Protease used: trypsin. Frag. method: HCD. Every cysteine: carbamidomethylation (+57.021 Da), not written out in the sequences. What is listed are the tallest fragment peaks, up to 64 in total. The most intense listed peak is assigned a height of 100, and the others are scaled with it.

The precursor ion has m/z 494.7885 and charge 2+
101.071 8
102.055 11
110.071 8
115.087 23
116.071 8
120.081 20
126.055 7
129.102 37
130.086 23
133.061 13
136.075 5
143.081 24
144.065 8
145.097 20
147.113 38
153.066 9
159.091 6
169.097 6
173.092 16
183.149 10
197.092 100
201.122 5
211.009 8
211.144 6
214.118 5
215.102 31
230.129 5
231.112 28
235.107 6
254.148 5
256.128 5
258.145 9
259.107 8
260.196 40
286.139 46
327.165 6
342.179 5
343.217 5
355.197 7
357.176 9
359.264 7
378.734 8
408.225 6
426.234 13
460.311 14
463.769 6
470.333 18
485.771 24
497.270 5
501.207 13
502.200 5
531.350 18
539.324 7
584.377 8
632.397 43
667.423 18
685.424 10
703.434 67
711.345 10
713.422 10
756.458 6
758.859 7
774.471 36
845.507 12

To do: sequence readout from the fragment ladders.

With m/z 494.7885 and charge 2+, the precursor has a neutral mass of 987.562 Da.

Reading from the C-terminal end, the y series starts at water plus a proton (19.018):
y1 147.113: +128.095 = K
y2 260.196: +113.083 = L/I
y3 359.264: +99.068 = V
y4 460.311: +101.047 = T
y5 531.350: +71.039 = A
y6 632.397: +101.047 = T
y7 703.434: +71.037 = A
y8 774.471: +71.037 = A
y9 845.507: +71.036 = A
Remaining mass between the last y ion and MH+: 143.06 = T with the terminal +42.01

b series, read from the N-terminus, beginning at a proton (1.007):
b1 144.065: +143.058 = T with the terminal +42.01
b2 215.102: +71.037 = A
b3 286.139: +71.037 = A
b4 357.176: +71.037 = A

The peptide assignment is [Acetyl]-TAAATATVLK, for which the calculated mass is 987.560 Da. The ladders do not distinguish L from I.

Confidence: secure, 99%
Annotated peaks: {"b(2)-H2O": 197.092, "y(7)": 703.434, "b(3)": 286.139, "y(6)": 632.397, "y(2)": 260.196, "y(1)": 147.113, "y(1)-H2O": 129.102, "y(8)": 774.471, "b(2)": 215.102, "internal-AA": 143.081, "internal-AA-CO": 115.087, "y(1)-NH3": 130.086, "internal-AT-CO": 145.097, "y(5)": 531.350, "internal-AT": 173.092, "y(4)": 460.311, "y(9)": 845.507, "y(7)-H2O": 685.424, "a(3)": 258.145, "b(4)": 357.176, "y(8)-H2O^2": 378.734, "b(1)": 144.065, "a(1)": 116.071, "y(3)": 359.264, "y(8)-H2O": 756.458, "y(7)-H2O^2": 343.217, "internal-AAA": 214.118, "internal-TV": 201.122}